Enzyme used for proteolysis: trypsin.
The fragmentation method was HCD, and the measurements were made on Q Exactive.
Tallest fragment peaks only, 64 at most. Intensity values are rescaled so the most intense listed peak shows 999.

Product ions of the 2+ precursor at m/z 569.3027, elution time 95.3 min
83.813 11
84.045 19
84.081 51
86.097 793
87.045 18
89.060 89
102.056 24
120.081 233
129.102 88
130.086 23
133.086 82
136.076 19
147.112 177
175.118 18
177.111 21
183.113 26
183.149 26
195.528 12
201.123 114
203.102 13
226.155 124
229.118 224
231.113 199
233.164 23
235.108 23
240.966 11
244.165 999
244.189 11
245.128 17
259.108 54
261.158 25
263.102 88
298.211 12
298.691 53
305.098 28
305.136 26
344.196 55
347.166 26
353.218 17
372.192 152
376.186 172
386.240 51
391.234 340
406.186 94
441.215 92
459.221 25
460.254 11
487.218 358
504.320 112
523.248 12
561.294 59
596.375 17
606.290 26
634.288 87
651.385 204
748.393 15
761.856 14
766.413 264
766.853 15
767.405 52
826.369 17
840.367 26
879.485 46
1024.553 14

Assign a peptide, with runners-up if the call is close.
[Gln->pyro-Glu]-QFLDFLFPK
Probability: 99%

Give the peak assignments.
* 84.045 = a(1)
* 84.081 = imm(K-NH3)
* 86.097 = imm(L/I)
* 120.081 = imm(F)
* 129.102 = y(1)-H2O
* 130.086 = y(1)-NH3
* 147.112 = y(1)
* 201.123 = internal LD-CO
* 226.155 = y(2)-H2O
* 229.118 = internal LD
* 231.113 = a(2)
* 233.164 = internal FL-CO
* 235.108 = internal DF-CO
* 244.165 = y(2)
* 245.128 = internal FP
* 259.108 = b(2)
* 261.158 = internal FL
* 263.102 = internal DF
* 344.196 = a(3)
* 372.192 = b(3)
* 376.186 = internal FLD
* 391.234 = y(3)
* 459.221 = a(4)
* 487.218 = b(4)
* 504.320 = y(4)
* 606.290 = a(5)
* 634.288 = b(5)
* 651.385 = y(5)
* 766.413 = y(6)

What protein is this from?
Congested-like trachea protein (PSYICH_LOCUS4585, A0A9P0GB69), residues 287 to 295.

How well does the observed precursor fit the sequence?
The expected m/z is 569.3026, making the error +0.2 ppm.